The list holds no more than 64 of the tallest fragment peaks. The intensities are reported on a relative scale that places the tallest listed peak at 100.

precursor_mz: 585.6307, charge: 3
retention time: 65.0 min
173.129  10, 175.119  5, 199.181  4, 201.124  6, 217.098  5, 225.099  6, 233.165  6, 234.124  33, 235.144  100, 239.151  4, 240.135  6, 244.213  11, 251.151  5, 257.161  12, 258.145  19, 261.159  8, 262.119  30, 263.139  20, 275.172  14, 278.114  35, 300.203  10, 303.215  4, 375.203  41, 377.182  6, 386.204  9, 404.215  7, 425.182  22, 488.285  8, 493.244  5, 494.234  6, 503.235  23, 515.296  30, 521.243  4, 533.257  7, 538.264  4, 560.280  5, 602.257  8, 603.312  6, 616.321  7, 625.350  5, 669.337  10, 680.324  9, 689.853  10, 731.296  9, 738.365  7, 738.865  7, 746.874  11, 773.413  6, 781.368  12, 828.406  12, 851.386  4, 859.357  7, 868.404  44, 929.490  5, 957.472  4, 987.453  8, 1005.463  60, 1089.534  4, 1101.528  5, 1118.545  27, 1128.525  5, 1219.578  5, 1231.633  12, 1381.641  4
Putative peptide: VYNFLIHSTFEEQK (confident)
PTMs: none
Molecular formula: C82H119N19O24
Precursor mass error: +1.6 ppm
Share of listed intensity explained: 77%
From protein: START domain-containing protein (EHI_080260, C4M8Y1)
Residues: 73-86
Measured neutral mass: 1753.870 Da
Residues the ladder does not order: Q13-K14
Peak identities: a2 235.144; y8 1005.463; y7 868.404; internal NFL 375.203; internal YN 278.114; internal NF-CO 234.124; internal NF 262.119; y9 1118.545; y8++ 503.235; internal YNF 425.182; b2 263.139; y2-NH3 258.145; y2 275.172; y2-H2O 257.161; y6 781.368; y13++ 828.406; y10 1231.633; y12++ 746.874; y11++ 689.853; y3-H2O 386.204; y5 680.324; y8-H2O 987.453; internal FL 261.159; y3 404.215; y4 533.257; y12-NH3++ isotope 738.865; y10++ 616.321; y12-NH3++ 738.365; internal FL-CO 233.165; b3 377.182; y8-H2O++ 494.234; internal HS 225.099; internal IH 251.151; y9-NH3 1101.528; y7-NH3 851.386; internal YNFL 538.264
Probable second peptide in the scan: HVVFGEVSEGLDVVDR/3 at m/z 586.30, with y1 175.119; y4 488.285; y5 603.312; b6 669.337; y7 773.413

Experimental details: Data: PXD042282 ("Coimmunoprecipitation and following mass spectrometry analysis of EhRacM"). Species sampled: Entamoeba histolytica HM-1:IMSS. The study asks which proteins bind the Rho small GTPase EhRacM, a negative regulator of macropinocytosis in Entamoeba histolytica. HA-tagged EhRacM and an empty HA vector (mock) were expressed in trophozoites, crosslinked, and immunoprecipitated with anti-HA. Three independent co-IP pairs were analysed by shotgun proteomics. Conditions of this sample: strain: HM-1:IMSS; material: trophozoites; genotype: HA-EhRacM overexpression; treatment: DSP crosslinking; medium: BIS medium; extract: anti-HA co-immunoprecipitation eluate. Digest: trypsin. Tandem mass spectra were obtained on Orbitrap Fusion Lumos.